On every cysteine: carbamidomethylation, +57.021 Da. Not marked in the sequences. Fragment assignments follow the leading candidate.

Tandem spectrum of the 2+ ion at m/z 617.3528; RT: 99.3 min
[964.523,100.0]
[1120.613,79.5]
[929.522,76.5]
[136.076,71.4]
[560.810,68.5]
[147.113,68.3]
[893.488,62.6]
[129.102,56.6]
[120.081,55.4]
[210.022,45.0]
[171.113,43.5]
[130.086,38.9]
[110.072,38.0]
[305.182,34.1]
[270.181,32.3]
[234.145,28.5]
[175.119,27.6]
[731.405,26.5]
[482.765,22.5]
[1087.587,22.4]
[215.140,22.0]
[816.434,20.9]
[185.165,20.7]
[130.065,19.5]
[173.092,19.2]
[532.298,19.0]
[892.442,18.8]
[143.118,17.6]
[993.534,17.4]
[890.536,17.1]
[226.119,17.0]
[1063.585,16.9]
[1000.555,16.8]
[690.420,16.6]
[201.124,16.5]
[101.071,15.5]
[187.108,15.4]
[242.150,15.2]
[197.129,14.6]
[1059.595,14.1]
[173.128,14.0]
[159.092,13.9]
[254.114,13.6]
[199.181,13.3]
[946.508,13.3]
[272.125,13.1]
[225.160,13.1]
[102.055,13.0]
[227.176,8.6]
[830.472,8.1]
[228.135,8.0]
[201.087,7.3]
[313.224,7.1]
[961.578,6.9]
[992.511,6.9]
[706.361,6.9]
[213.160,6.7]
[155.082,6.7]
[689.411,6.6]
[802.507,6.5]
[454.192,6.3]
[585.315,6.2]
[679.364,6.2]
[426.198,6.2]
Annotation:
y1+: 147.11
y2+: 234.15
y3+: 305.18
y8+: 893.49
y9+: 964.52
y9++: 482.77
y10+: 1063.59
y10++: 532.30
y11+: 1120.61
y11++: 560.81
b2+: 171.11
b3+: 270.18
b9+: 929.52
b10+: 1000.56
b11+: 1087.59
y1-H2O+: 129.10
y1-NH3+: 130.09
y9-H2O+: 946.51
a2+: 143.12
a11+: 1059.60
int GVA: 228.14
Imm-F: 120.08
Peptide call: IGVAGFRIDASK
Estimated confidence: 50%
Close rivals: IGVAGFRLDASK [50%]

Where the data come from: The sample was obtained from Homo sapiens. Experimental condition: material: stimulated saliva; extract: LysC and trypsin digest; method: nano-LC C18 reversed phase, Q Exactive HF, top12 DDA HCD. The experiment used HCD for fragmentation.